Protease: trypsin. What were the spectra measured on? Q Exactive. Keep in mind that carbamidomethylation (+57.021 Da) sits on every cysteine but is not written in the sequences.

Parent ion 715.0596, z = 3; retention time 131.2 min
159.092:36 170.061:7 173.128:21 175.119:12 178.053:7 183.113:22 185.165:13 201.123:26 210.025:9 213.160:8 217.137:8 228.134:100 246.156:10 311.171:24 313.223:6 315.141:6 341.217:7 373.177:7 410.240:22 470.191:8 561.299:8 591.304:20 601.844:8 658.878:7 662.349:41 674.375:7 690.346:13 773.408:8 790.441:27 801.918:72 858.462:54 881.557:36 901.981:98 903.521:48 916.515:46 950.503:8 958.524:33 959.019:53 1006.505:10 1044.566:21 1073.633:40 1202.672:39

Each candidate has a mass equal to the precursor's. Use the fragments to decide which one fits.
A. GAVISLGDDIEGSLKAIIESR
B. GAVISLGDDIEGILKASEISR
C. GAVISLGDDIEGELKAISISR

B - GAVISLGDDIEGILKASEISR. In terms of matched b and y ions, the counts are 11 for A, 15 for B and 11 for C.

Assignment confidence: very high, 99%
What each peak is:
175.12 y1 +R
591.30 y5
662.35 y6 +A
790.44 y7 +K
903.52 y8 +L
1073.63 y10 +GI
1202.67 y11 +E
601.84 y11^2+
773.41 y14^2+ +DDI
801.92 y15^2+ +G
858.46 y16^2+ +L
901.98 y17^2+ +S
958.52 y18^2+ +I
228.13 b3 +GAV
341.22 b4 +I
410.24 b5-H2O
313.22 a4
173.13 internal-IS-CO
183.11 internal-IS-H2O
185.17 internal-VI-CO
201.12 internal-IS
213.16 internal-VI
959.02 y18^2+ isotope